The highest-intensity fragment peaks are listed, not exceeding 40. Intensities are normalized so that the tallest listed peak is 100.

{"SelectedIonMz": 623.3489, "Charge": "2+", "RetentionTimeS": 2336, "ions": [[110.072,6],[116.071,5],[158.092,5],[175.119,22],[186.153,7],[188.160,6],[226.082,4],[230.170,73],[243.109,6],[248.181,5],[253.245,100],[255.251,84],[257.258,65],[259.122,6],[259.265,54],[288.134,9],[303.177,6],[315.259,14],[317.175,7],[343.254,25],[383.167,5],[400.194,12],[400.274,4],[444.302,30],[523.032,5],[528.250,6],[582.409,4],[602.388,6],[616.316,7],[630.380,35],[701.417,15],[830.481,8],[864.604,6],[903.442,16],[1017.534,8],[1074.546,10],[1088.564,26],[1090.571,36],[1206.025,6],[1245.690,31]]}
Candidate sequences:
- [TMT6plex]-LTWAQNQR (99%)
Share of listed intensity explained: 38%
Bonds covered: 6 of 7
From protein: hydroxyacylglutathione hydrolase (KIW84_021973, A0A9D5B4P6)
Species: Pisum sativum
Measured neutral mass: 1244.683 Da
Identified fragments: [(175.119, "y1 +R"), (303.177, "y2 +Q"), (616.316, "y5 +AQN"), (903.442, "y7 +TW"), (343.254, "b1 +[TMT6plex]-L"), (444.302, "b2 +T"), (630.380, "b3 +W"), (701.417, "b4 +A"), (158.092, "y1-NH3"), (400.194, "y3-NH3"), (528.250, "y4-NH3"), (315.259, "a1"), (602.388, "a3"), (1245.690, "parent"), (230.170, "tag ion")]

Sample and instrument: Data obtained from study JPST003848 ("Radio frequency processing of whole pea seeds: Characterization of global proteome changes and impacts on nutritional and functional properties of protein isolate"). The sample under study is from Lathyrus oleraceus subsp. oleraceus. Sample details: material: seed protein isolate. The peptides come from proteins digested with trypsin. The measurements were made on Q Exactive.